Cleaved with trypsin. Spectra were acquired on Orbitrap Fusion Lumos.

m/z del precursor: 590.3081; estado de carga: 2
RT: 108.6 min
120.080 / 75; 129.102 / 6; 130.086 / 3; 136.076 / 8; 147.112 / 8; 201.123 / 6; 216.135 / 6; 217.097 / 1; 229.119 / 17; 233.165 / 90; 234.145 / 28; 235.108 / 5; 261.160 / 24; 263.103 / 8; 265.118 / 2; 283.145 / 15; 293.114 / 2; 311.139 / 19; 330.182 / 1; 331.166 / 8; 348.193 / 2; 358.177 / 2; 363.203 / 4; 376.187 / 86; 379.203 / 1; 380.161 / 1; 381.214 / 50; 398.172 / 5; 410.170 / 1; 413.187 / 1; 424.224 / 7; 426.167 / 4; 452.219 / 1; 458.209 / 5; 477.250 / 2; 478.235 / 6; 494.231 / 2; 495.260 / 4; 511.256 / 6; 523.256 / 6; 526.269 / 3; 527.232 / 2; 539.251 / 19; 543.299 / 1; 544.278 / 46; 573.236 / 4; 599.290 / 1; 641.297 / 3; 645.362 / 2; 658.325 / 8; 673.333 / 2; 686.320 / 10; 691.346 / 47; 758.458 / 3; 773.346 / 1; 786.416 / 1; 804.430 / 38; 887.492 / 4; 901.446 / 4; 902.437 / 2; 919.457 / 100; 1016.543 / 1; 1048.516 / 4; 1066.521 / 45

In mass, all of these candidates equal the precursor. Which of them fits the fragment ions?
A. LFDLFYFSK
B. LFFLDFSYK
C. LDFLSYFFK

LFDLFYFSK, choice A. Series b and y, matched ions: 10 for A, 5 for B and 6 for C.

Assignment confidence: very strong, 99%
Ion assignments: 120.080 is Imm-F; 129.102 is y1-H2O; 130.086 is y1-NH3; 136.076 is Imm-Y; 147.112 is y1; 201.123 is int DL-CO; 216.135 is y2-H2O; 217.097 is int FS-H2O; 229.119 is int DL; 233.165 is a2; 234.145 is y2; 235.108 is int FS; 261.160 is b2; 263.103 is int FD; 283.145 is int FY-CO; 311.139 is int FY; 348.193 is a3; 358.177 is b3-H2O; 363.203 is y3-H2O; 376.187 is b3; 380.161 is int YFS-H2O; 381.214 is y3; 398.172 is int YFS; 424.224 is int LFY; 458.209 is int FYF; 523.256 is int FDLF; 526.269 is y4-H2O; 539.251 is int DLFY; 544.278 is y4; 673.333 is y5-H2O; 691.346 is y5; 786.416 is y6-H2O; 804.430 is y6; 901.446 is y7-H2O; 902.437 is y7-NH3; 919.457 is y7; 1048.516 is y8-H2O; 1066.521 is y8